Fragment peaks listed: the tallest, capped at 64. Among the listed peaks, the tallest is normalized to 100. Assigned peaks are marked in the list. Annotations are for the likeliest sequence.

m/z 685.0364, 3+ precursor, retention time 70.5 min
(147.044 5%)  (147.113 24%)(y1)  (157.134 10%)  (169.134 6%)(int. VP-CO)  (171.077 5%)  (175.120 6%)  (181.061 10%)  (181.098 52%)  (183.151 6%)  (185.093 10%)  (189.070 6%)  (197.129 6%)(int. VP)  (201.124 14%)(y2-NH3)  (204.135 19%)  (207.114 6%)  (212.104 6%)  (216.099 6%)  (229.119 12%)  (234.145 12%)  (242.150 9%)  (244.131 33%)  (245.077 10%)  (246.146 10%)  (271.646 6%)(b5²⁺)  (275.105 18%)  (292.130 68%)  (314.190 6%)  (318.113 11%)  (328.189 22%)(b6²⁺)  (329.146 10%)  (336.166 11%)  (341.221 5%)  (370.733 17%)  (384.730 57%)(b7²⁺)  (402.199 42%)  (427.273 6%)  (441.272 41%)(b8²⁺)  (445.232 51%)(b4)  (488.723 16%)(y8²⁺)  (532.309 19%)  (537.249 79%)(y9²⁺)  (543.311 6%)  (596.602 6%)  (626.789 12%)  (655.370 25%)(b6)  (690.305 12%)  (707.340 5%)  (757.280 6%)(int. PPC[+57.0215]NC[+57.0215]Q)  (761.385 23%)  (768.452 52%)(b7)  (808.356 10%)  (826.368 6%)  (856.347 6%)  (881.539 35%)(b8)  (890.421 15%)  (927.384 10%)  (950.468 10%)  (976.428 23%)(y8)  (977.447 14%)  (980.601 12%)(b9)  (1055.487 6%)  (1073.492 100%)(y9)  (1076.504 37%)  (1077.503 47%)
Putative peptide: HAHVPIIIVPPC[+57.0215]NC[+57.0215]QVAK
Posterior probability: 90%
Mass error: +5.5 ppm; Matched intensity: 46%; Backbone bonds with an ion: 8 of 17; Source protein: UspA domain-containing protein (NEMVEDRAFT_v1g197410, A7RI05); Measured neutral mass: 2052.087 Da; Specificity: one end was not made by the enzyme; Stretches of unproven order: H1-V4, P11-A17

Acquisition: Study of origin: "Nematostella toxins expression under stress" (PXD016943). The sample comes from Nematostella vectensis. Conditions of this sample: material: whole polyps (3 females pooled); strain: North Carolina population; treatment: control (20 °C, normal conditions). Peptides were produced with trypsin as the protease. Spectra from Q Exactive, fragmentation method HCD.